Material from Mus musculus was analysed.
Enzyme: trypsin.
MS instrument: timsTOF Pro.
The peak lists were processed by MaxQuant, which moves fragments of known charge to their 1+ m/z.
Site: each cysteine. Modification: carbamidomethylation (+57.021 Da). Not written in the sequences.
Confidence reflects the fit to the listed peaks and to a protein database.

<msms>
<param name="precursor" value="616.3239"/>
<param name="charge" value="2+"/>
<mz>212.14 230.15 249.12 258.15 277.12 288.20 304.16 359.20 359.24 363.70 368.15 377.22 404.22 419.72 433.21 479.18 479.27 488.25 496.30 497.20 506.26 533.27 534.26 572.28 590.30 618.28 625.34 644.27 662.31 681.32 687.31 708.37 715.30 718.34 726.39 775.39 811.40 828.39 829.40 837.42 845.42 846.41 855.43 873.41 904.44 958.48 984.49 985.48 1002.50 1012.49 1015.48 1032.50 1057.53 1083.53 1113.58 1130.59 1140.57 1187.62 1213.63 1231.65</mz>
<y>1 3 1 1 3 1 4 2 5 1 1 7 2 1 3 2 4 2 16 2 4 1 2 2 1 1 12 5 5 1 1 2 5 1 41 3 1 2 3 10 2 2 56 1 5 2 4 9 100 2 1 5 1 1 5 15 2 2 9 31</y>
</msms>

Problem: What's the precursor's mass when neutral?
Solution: 1230.633 Da [(m/z − 1.00728) × 2].

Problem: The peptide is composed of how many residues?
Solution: Its length is 10 residues.

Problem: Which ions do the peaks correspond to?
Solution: 288.20 (y2), 359.24 (y3), 496.30 (y4), 625.34 (y5), 726.39 (y6), 363.70 (y6^2+), 855.43 (y7), 1002.50 (y8), 1130.59 (y9), 230.15 (b2), 377.22 (b3), 506.26 (b4), 304.16 (b5^2+), 873.41 (b7), 1057.53 (b9), 479.27 (y4-NH3), 708.37 (y6-H2O), 837.42 (y7-H2O), 984.49 (y8-H2O), 985.48 (y8-NH3), 1113.58 (y9-NH3), 212.14 (b2-H2O), 359.20 (b3-H2O), 488.25 (b4-H2O), 718.34 (b6-H2O), 845.42 (a7), 1231.65 (prec), 249.12 (int(FE-CO)), 277.12 (int(FE)), 368.15 (int(TEH)), 497.20 (int(ETEH))

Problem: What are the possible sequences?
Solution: TKFETEHALR 99%

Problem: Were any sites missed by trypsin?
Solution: Cleavage did not occur after K2; the total is 1.

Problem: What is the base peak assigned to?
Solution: The signal at m/z 1002.50 corresponds to y8, namely the last 8 residues (FETEHALR), charge 1+.

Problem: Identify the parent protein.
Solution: Keratin, type I cytoskeletal 19 (Krt19, P19001), residues 170 to 179.

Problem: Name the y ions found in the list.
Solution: y2, y3, y4, y5, y6, y7, y8 and y9.